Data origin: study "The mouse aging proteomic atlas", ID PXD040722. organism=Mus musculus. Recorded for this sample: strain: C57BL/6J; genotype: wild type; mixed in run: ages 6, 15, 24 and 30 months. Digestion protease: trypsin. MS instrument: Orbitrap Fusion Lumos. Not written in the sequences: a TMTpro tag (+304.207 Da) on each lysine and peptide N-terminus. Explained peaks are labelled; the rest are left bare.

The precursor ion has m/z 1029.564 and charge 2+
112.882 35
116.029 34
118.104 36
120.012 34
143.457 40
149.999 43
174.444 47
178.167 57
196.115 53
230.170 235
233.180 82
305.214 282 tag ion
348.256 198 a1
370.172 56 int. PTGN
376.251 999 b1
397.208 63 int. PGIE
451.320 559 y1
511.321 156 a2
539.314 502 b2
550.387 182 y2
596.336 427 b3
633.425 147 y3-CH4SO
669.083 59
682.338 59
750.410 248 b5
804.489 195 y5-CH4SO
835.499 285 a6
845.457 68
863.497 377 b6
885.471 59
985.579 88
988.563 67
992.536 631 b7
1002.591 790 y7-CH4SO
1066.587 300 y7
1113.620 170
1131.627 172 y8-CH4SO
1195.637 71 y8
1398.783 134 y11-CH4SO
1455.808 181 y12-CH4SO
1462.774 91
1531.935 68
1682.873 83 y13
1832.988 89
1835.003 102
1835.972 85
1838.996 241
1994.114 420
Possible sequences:
- AYGPGIEPTGNM[+15.9949]VK (firm)
PTMs: oxidation on M12; Elemental formula: C79[13C]14H150N18[15N]4O27S; Monoisotopic mass: 2057.1113 Da; Backbone bonds with an ion: 8 of 13; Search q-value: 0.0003; Species: Mus musculus; Order not fixed by the main ion series: P4-G5, P8-M12